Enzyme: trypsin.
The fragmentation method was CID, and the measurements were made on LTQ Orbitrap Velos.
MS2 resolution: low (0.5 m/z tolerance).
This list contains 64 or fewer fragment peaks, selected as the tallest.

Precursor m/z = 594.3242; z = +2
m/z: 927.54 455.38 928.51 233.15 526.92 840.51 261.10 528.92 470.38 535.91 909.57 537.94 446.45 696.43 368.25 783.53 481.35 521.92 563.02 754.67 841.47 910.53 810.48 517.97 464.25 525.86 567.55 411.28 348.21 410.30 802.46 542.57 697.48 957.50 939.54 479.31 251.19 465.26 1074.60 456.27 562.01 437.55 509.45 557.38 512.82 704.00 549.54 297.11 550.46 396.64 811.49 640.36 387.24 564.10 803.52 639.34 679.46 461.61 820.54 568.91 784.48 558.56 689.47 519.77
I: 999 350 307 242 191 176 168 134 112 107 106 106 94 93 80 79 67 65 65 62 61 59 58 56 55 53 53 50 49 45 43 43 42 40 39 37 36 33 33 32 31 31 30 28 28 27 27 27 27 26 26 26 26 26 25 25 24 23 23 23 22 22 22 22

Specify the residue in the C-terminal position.
Residue: valine (V).

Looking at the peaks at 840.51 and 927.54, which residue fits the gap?
The observed gap, 87.03, agrees with the residue mass of serine (S), 87.03.

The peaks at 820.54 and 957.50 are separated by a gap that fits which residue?
A gap of 136.96 fits histidine (H), residue mass 137.06.

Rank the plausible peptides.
{"LFSGSNTLHLV": "99%"}

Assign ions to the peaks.
m/z 233.15: a2
m/z 261.10: b2
m/z 348.21: b3
m/z 368.25: y3
m/z 387.24: b4-H2O
m/z 455.38: y9-H2O^2
m/z 470.38: b9-H2O^2
m/z 481.35: y4
m/z 526.92: b10-H2O^2
m/z 528.92: y10-H2O^2
m/z 535.91: b10^2
m/z 537.94: y10^2
m/z 696.43: y6
m/z 697.48: y6+i
m/z 783.53: y7
m/z 784.48: y7+i
m/z 802.46: b8-H2O
m/z 820.54: b8
m/z 840.51: y8
m/z 841.47: y8+i
m/z 909.57: y9-H2O
m/z 927.54: y9
m/z 928.51: y9+i
m/z 939.54: b9-H2O
m/z 957.50: b9
m/z 1074.60: y10

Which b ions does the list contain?
b2, b3, b8, b9 and b10.

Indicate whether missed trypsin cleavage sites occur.
None were missed.

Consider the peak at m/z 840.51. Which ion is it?
m/z: 840.51 | Ion: y8 | Description: the last 8 residues (GSNTLHLV), charge 1+